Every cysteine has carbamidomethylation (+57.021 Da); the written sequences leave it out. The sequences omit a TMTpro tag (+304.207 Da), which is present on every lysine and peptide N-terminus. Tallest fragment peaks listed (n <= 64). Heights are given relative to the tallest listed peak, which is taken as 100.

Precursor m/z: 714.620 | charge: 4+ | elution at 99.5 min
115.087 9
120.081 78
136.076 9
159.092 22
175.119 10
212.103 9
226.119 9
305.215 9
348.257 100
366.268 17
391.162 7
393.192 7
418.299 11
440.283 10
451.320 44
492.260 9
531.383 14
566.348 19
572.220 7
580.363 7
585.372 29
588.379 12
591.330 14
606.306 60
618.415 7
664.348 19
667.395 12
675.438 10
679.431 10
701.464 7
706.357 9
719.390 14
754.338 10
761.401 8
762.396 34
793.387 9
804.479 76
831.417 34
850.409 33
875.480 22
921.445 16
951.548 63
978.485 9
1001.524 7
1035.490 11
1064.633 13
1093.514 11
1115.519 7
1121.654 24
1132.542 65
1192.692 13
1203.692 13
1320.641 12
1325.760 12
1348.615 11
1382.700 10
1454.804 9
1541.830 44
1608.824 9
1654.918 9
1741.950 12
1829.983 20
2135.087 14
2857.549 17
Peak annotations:
- imm. F, 120.081
- y1, 175.119
- internal PN, 212.103
- cleaved tag, 305.215
- y3, 393.192
- b1, 418.299
- y4, 492.260
- b2, 531.383
- y5, 591.330
- b3, 618.415
- b4, 675.438
- y6, 706.357
- y7, 793.387
- b5, 804.479
- y8, 850.409
- y9, 921.445
- b6, 951.548
- y10, 1035.490
- b7, 1064.633
- y11-NH3, 1115.519
- b8, 1121.654
- y11, 1132.542
- b9, 1192.692
- y13, 1348.615
Top hit: LISGEFIGALAMSEPNAGSDVVSMR [0.99]
Modified residues: only the fixed ones
Molecular formula: C117[13C]7H204N30[15N]2O40S2
Calculated monoisotopic mass: 2854.4530 Da
Matched intensity: 42%
Cleavages seen: 20 of 24
Organism: Rattus norvegicus
Residues the ladder does not order: L10-M12, S13-E14, S23-M24

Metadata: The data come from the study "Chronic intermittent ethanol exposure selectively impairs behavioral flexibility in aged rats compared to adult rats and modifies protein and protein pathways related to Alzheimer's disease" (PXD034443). This one is from Rattus norvegicus. Sample details: material: hippocampus; time: aged (70 weeks old at start); tmt mix: ethanol gavage and water gavage rats; fraction: 10. For digestion, trypsin was used. Acquisition was done on Q Exactive HF.